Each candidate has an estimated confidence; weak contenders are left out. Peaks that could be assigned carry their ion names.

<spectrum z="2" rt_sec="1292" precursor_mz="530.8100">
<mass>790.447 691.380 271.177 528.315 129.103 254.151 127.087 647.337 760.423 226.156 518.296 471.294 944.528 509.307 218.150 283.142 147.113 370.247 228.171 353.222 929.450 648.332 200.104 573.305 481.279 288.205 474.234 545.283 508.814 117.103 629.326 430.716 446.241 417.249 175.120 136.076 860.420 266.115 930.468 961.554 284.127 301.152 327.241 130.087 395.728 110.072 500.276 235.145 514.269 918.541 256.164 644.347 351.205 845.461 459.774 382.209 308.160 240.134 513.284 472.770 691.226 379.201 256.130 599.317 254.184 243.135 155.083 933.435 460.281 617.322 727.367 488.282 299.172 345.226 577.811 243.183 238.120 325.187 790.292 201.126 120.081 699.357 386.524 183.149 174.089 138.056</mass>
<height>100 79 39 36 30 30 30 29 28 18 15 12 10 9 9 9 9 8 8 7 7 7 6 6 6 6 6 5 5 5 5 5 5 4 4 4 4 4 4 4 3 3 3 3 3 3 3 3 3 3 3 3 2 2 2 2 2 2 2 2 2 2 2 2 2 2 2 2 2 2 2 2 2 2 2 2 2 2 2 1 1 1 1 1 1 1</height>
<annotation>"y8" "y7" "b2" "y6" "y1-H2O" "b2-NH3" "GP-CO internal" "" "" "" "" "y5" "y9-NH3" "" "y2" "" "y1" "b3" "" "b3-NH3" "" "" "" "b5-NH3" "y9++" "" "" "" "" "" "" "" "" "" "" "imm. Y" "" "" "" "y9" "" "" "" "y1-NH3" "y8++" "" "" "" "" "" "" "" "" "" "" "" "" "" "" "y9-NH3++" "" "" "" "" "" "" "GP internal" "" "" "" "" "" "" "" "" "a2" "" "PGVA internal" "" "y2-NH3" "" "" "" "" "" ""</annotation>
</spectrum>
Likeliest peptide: VK(+43.01)VYGPGVAK
Confidence: 90%
Modifications: carbamylation on K2
Formula: C49H81N13O13
Monoisotopic mass: 1059.6077 Da
Error: -2.1 ppm
Share of listed intensity explained: 61%
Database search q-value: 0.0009
Protein match: Filamin-A (FLNA, P21333)
Protein positions: 772-781
Taxon: Homo sapiens
Precursor neutral mass: 1059.605 Da

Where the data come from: The analysed material came from Homo sapiens. The sample: material: colon biopsy tissue; clinical group: severe ulcerative colitis; treatment: none (no infliximab history). The digestion used trypsin. The measurements used Orbitrap Exploris 480 as the mass spectrometer and HCD for fragmentation.